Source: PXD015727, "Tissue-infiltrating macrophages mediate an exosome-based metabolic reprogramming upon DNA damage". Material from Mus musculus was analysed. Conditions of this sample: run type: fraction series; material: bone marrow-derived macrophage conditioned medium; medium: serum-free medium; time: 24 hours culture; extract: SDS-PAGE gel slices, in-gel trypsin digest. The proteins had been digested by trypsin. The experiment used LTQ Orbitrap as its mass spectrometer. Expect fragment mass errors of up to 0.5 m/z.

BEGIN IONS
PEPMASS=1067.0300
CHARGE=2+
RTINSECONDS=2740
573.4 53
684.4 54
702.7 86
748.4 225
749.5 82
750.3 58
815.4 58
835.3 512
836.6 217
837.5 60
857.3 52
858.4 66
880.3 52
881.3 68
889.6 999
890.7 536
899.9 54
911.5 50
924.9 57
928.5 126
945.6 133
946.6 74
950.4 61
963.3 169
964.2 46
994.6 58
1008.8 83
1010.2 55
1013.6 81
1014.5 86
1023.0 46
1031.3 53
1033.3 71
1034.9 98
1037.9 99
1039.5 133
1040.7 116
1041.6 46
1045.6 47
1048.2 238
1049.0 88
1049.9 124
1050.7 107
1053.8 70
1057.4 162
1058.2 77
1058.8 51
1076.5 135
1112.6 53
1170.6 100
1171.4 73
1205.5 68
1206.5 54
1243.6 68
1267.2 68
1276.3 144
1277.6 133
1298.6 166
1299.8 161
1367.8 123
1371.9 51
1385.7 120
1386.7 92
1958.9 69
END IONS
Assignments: {"748.4": "y6", "749.5": "y6 iso1", "835.3": "y7", "857.3": "b7", "889.6": "y15 2+", "911.5": "b8-NH3", "928.5": "b8", "963.3": "y8", "964.2": "y8 iso1", "1039.5": "b9-H2O", "1076.5": "y9", "1170.6": "b10", "1205.5": "y10", "1206.5": "y10 iso1", "1298.6": "b11", "1299.8": "b11 iso1", "1367.8": "b12-H2O", "1385.7": "b12", "1386.7": "b12 iso1", "1958.9": "b17"}
Candidate: ELIPQYLAELQSPEEM[+15.9949]AR - 99%
Mods: oxidation on M16
Theoretical neutral mass: 2132.0460 Da
Precursor error: -0.2 ppm
Backbone bonds with an ion: 8 of 17
Source protein: Tubulin-specific chaperone D (Tbcd, Q8BYA0)
Position in protein: 757-774
Organism: Mus musculus
Neutral mass: 2132.045 Da